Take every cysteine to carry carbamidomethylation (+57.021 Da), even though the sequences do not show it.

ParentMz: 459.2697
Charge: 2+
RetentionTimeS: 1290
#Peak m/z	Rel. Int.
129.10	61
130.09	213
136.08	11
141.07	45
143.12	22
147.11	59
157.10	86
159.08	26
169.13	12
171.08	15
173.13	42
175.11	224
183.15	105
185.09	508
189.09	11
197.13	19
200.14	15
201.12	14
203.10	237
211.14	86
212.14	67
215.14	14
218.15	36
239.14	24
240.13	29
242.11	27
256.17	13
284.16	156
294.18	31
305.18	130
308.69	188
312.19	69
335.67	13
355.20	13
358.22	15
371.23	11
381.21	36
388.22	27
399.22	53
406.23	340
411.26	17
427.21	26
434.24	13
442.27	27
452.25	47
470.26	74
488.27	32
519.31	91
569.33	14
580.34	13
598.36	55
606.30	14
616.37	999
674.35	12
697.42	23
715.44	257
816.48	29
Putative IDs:
1. TTVPITSAK | very strong
Chemical formula: C40H72N10O14
Calculated monoisotopic mass: 916.5229 Da
Source protein: Beta-crystallin B1 (CRYBB1, P53674)
Protein positions: 42-50
Measured neutral mass: 916.525 Da
Order not shown by the fragments: none
Matched peaks:
| m/z | ion |
|---|---|
| 147.11 | y(1) |
| 218.15 | y(2) |
| 305.18 | y(3) |
| 406.23 | y(4) |
| 519.31 | y(5) |
| 616.37 | y(6) |
| 308.69 | y(6)++ |
| 715.44 | y(7) |
| 358.22 | y(7)++ |
| 816.48 | y(8) |
| 203.10 | b(2) |
| 399.22 | b(4) |
| 129.10 | y(1)-H2O |
| 130.09 | y(1)-NH3 |
| 200.14 | y(2)-H2O |
| 201.12 | y(2)-NH3 |
| 388.22 | y(4)-H2O |
| 598.36 | y(6)-H2O |
| 697.42 | y(7)-H2O |
| 185.09 | b(2)-H2O |
| 284.16 | b(3)-H2O |
| 381.21 | b(4)-H2O |
| 175.11 | a(2) |
| 371.23 | a(4) |
| 141.07 | int. SA-H2O |
| 159.08 | int. SA |
| 169.13 | int. VP-CO |
| 171.08 | int. TS-H2O |
| 183.15 | int. PI-CO |
| 189.09 | int. TS |
| 197.13 | int. VP |
| 211.14 | int. PI |
| 215.14 | int. IT |
| 294.18 | int. PIT-H2O |
| 312.19 | int. PIT |
| 411.26 | int. TVPI |
| 470.26 | int. PITSA |

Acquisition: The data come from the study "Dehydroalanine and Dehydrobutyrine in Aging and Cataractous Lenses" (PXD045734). The sample was sourced from Homo sapiens. Experimental condition: material: lens fiber cells; extract: urea-insoluble fraction. Protein cleavage by trypsin. Which instrument and fragmentation? Q Exactive and HCD.